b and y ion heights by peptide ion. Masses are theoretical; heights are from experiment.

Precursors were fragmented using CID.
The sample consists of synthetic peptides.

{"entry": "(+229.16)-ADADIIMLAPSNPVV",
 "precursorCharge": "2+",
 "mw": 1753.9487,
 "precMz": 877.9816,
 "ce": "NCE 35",
 "msms": [[314.207,30,"y3"],[612.335,800,"y6"],[683.372,480,"y7"],[715.382,30,"b5"],[796.456,50,"y8"],[828.466,100,"b6"],[927.497,60,"y9"],[959.507,50,"b7"],[1040.581,20,"y10"],[1072.591,540,"b8"],[1143.628,1000,"b9"],[1441.756,60,"b12"]]}

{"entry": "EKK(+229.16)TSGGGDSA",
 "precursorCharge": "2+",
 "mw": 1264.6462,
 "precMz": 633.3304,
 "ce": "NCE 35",
 "msms": [[258.145,30,"b2"],[292.114,10,"y3"],[406.157,10,"y5"],[430.756,20,"b6++"],[459.266,20,"b7++"],[463.178,120,"y6"],[487.777,70,"b8++"],[504.762,70,"y9++"],[545.291,550,"b9++"],[550.210,220,"y7"],[588.807,670,"b10++"],[615.403,1000,"b3"],[651.258,110,"y8"],[716.450,260,"b4"],[803.482,190,"b5"],[860.504,90,"b6"],[917.525,80,"b7"],[974.547,30,"b8"],[1008.516,30,"y9"],[1089.574,30,"b9"]]}

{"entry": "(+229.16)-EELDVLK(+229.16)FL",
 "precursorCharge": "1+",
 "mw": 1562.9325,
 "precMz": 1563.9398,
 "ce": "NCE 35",
 "msms": [[488.255,30,"b2"],[601.339,20,"b3"],[636.428,100,"y3"],[716.366,340,"b4"],[749.512,100,"y4"],[815.435,170,"b5"],[848.581,250,"y5"],[928.519,220,"b6"],[963.608,70,"y6"],[1076.692,80,"y7"],[1205.734,120,"y8"],[1285.777,1000,"b7"],[1432.845,620,"b8"]]}

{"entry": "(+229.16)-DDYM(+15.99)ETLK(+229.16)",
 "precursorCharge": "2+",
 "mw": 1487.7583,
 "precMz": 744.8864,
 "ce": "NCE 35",
 "msms": [[345.197,350,"b1"],[376.276,340,"y1"],[433.746,20,"y5++"],[460.224,1000,"b2"],[489.360,170,"y2"],[572.792,20,"y7++"],[590.407,370,"y3"],[623.287,190,"b3"],[719.450,160,"y4"],[770.323,60,"b4"],[866.485,60,"y5"],[899.365,160,"b5"],[1000.413,70,"b6"],[1029.549,400,"y6"],[1113.497,120,"b7"],[1144.576,180,"y7"]]}

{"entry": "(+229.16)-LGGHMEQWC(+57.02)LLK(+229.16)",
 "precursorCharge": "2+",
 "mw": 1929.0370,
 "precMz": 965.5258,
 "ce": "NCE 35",
 "msms": [[343.254,190,"b1"],[376.276,900,"y1"],[400.276,230,"b2"],[427.723,10,"b6++"],[457.297,240,"b3"],[489.360,550,"y2"],[491.753,120,"b7++"],[584.792,60,"b8++"],[594.356,620,"b4"],[602.444,380,"y3"],[603.331,100,"y7++"],[664.807,220,"b9++"],[721.350,60,"b10++"],[725.397,510,"b5"],[737.381,70,"y9++"],[762.474,860,"y4"],[765.892,60,"y10++"],[777.892,60,"b11++"],[794.402,250,"y11++"],[854.439,1000,"b6"],[948.554,750,"y5"],[982.498,650,"b7"],[1076.612,780,"y6"],[1168.577,440,"b8"],[1205.655,730,"y7"],[1328.608,300,"b9"],[1336.695,610,"y8"],[1441.692,460,"b10"],[1473.754,230,"y9"],[1530.776,140,"y10"],[1554.776,740,"b11"],[1587.797,480,"y11"]]}

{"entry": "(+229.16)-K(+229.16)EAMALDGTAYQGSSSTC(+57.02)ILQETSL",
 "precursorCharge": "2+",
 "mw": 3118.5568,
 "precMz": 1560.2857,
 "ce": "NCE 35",
 "msms": [[587.428,50,"b1"],[690.367,20,"y6"],[716.471,60,"b2"],[787.508,90,"b3"],[869.466,30,"b12++"],[897.977,10,"b13++"],[918.548,120,"b4"],[941.493,20,"b14++"],[985.009,30,"b15++"],[989.585,120,"b5"],[1028.525,20,"b16++"],[1064.529,20,"y9"],[1079.049,40,"b17++"],[1102.669,180,"b6"],[1159.064,140,"b18++"],[1215.606,210,"b19++"],[1217.696,1000,"b7"],[1238.593,20,"y11"],[1272.148,250,"b20++"],[1274.718,50,"b8"],[1325.625,20,"y12"],[1336.177,230,"b21++"],[1375.766,100,"b9"],[1382.647,40,"y13"],[1400.698,240,"b22++"],[1446.803,140,"b10"],[1451.222,100,"b23++"],[1494.738,100,"b24++"],[1510.705,70,"y14"],[1609.866,200,"b11"],[1673.769,20,"y15"],[1737.925,230,"b12"],[1744.806,10,"y16"],[1794.946,30,"b13"],[1845.854,10,"y17"],[1881.978,50,"b14"],[1902.875,130,"y18"],[1969.010,40,"b15"]]}

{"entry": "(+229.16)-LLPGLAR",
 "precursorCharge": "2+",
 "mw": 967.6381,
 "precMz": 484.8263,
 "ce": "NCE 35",
 "msms": [[175.119,350,"y1"],[246.156,30,"y2"],[343.254,590,"b1"],[359.240,10,"y3"],[416.262,40,"y4"],[456.338,1000,"b2"],[513.314,850,"y5"],[553.391,20,"b3"],[610.413,460,"b4"],[626.398,630,"y6"],[723.497,790,"b5"],[794.534,670,"b6"]]}

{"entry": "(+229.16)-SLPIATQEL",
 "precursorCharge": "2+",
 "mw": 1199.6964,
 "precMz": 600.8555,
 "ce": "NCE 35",
 "msms": [[261.145,235,"y2"],[389.203,412,"y3"],[430.286,647,"b2"],[490.251,471,"y4"],[527.339,176,"b3"],[561.288,588,"y5"],[640.423,1000,"b4"],[711.460,882,"b5"],[771.425,353,"y7"],[812.508,1000,"b6"],[940.567,765,"b7"]]}